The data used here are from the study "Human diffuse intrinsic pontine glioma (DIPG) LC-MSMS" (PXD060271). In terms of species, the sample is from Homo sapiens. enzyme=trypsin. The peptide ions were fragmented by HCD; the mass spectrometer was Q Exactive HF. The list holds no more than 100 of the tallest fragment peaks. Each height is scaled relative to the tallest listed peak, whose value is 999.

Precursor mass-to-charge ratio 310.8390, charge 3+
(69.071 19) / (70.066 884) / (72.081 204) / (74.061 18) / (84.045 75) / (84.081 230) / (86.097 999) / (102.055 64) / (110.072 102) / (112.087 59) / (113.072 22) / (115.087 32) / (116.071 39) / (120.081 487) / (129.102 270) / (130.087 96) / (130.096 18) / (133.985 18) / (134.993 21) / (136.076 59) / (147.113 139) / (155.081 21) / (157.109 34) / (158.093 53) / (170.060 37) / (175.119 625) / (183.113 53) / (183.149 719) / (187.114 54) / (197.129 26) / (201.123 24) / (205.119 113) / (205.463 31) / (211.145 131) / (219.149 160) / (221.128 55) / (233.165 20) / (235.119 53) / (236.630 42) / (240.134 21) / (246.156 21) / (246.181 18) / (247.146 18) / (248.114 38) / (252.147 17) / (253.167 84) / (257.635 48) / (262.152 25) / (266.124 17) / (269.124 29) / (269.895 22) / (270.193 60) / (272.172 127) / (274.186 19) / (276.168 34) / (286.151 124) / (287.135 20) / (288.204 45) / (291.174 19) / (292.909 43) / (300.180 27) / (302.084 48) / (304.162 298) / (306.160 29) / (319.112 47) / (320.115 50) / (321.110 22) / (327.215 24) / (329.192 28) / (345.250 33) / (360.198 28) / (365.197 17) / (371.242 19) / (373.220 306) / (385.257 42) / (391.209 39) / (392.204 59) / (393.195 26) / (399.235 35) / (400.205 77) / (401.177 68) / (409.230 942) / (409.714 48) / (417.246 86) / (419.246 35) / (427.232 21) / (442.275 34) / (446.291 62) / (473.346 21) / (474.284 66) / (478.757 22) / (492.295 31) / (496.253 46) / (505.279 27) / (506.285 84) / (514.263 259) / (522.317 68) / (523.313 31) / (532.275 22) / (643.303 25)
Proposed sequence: LREDLER
Confidence: 80%
Alternatives: REVEELR, probability 15%
Neutral mass: 929.495 Da
Identified fragments, assuming the first:
immonium E-H2O: 84.045
immonium L/I: 86.097
immonium E: 102.055
immonium R-NH3: 112.087
y1-H2O: 157.109
y1-NH3: 158.093
y1: 175.119
b2-NH3: 253.167
b4 2+: 257.635
b2: 270.193
y2-H2O: 286.151
y2-NH3: 287.135
y2: 304.162
a3: 371.242
b3: 399.235
y6-H2O 2+: 400.205
int(RED): 401.177
y3: 417.246
b4-H2O: 496.253
b4: 514.263
y4: 532.275
y5-H2O: 643.303